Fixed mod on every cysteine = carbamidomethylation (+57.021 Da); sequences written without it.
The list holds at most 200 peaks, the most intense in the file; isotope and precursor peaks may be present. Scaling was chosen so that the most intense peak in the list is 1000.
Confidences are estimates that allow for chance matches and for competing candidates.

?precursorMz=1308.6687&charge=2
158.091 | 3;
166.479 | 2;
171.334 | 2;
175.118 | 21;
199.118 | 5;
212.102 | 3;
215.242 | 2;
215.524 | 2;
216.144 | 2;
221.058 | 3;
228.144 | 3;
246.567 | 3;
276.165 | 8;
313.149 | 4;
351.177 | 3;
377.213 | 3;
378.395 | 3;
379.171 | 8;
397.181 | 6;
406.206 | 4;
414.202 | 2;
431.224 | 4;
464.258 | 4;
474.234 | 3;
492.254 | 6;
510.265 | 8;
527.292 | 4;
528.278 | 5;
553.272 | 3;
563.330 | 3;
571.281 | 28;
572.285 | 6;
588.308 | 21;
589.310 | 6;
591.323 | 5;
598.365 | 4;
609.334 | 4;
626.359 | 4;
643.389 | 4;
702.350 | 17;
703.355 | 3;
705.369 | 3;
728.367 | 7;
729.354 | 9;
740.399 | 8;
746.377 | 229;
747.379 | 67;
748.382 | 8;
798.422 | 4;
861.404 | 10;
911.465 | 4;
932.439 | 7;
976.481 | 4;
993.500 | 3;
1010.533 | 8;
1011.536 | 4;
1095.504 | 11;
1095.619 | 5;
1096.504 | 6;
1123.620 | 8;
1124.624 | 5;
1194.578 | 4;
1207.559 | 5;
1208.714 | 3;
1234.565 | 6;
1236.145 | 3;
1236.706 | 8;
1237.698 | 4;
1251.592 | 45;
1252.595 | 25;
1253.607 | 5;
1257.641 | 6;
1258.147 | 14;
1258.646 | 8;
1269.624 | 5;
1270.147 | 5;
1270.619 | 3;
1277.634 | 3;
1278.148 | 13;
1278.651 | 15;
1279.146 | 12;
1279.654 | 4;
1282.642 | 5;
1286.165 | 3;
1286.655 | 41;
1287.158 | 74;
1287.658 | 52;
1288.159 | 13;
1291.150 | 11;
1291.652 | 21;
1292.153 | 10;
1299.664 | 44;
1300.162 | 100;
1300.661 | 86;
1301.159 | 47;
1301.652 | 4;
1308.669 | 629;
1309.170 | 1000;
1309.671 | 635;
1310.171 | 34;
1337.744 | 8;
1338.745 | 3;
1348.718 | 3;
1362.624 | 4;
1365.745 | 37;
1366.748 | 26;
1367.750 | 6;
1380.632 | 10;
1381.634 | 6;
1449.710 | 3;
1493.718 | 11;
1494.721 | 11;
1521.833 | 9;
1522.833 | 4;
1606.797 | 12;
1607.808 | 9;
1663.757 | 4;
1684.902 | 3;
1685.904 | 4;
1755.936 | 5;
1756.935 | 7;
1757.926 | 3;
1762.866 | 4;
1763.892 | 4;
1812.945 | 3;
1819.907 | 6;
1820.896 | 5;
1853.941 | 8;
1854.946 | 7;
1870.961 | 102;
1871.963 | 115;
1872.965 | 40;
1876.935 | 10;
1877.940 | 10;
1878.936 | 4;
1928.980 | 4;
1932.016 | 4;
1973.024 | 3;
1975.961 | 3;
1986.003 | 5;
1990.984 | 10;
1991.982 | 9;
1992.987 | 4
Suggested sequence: (ac)-RNTLVNGGGVILEGVYADGTPNTTR (0.90)
Modifications: acetylation on the N-terminus
Precursor mass error: -2.9 ppm
Explained intensity: 89%
Species: Flavobacterium johnsoniae
Precursor neutral mass: 2615.323 Da
Annotated peaks:
m/z 1309.170: parent++ isotope
m/z 1309.671: parent++ 2nd isotope
m/z 1308.669: parent++
m/z 746.377: y7
m/z 1871.963: b18 isotope
m/z 1870.961: b18
m/z 1300.162: parent-NH3++
m/z 1300.661: parent-NH3++ isotope
m/z 747.379: y7 isotope
m/z 1301.159: parent-NH3++ 2nd isotope
m/z 1251.592: y12
m/z 1299.664: parent-H2O++
m/z 1872.965: b18 2nd isotope
m/z 1365.745: b13
m/z 1310.171: parent++ 3rd isotope
m/z 571.281: y5-NH3
m/z 1366.748: b13 isotope
m/z 1252.595: y12 isotope
m/z 175.118: y1
m/z 588.308: y5
m/z 1606.797: y15
m/z 1493.718: y14
m/z 1494.721: y14 isotope
m/z 1095.504: y10
m/z 1876.935: y19
m/z 861.404: y8
m/z 1990.984: y20
m/z 1380.632: y13
m/z 1877.940: y19 isotope
m/z 1607.808: y15 isotope
m/z 1991.982: y20 isotope
m/z 729.354: y7-NH3
m/z 1521.833: b15
m/z 1853.941: b18-NH3
m/z 740.399: b6
m/z 276.165: y2
m/z 1236.706: b12
m/z 1123.620: b11
m/z 748.382: y7 2nd isotope
m/z 1010.533: b10
m/z 1337.744: a13
m/z 510.265: b4-NH3
m/z 728.367: y7-H2O
m/z 1756.935: b17 isotope
m/z 932.439: y9
m/z 1854.946: b18-NH3 isotope
m/z 1819.907: y18
m/z 397.181: b3-NH3
m/z 1381.634: y13 isotope
m/z 572.285: y5-NH3 isotope
m/z 1234.565: y12-NH3
m/z 589.310: y5 isotope
m/z 1367.750: b13 2nd isotope
m/z 1096.504: y10 isotope
m/z 1095.619: a11
m/z 1253.607: y12 2nd isotope
m/z 1124.624: b11 isotope
m/z 199.118: b1
m/z 1755.936: b17
m/z 1820.896: y18 isotope
m/z 1522.833: b15 isotope
m/z 1301.652: parent-NH3++ 3rd isotope
m/z 1685.904: b16 isotope
m/z 609.334: b5-NH3
m/z 527.292: b4
m/z 1011.536: b10 isotope
m/z 598.365: a5
m/z 1878.936: y19 2nd isotope
m/z 1194.578: y11
m/z 911.465: b9
m/z 313.149: int TPN
m/z 626.359: b5
m/z 1362.624: y13-H2O
m/z 1992.987: y20 2nd isotope
m/z 1757.926: b17 2nd isotope
m/z 993.500: b10-NH3
m/z 377.213: y3
m/z 1348.718: b13-NH3
m/z 1208.714: a12
m/z 1684.902: b16
m/z 1338.745: a13 isotope
m/z 212.102: int PN
m/z 158.091: y1-NH3
m/z 474.234: y4-NH3

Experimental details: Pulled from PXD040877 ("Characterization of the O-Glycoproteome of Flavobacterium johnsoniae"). The material is from Flavobacterium johnsoniae UW101. The sample: strain: UW101; extract: SDS-PAGE gel bands, trypsin digest. Enzyme used for proteolysis: trypsin. MS instrument: Orbitrap Fusion Lumos.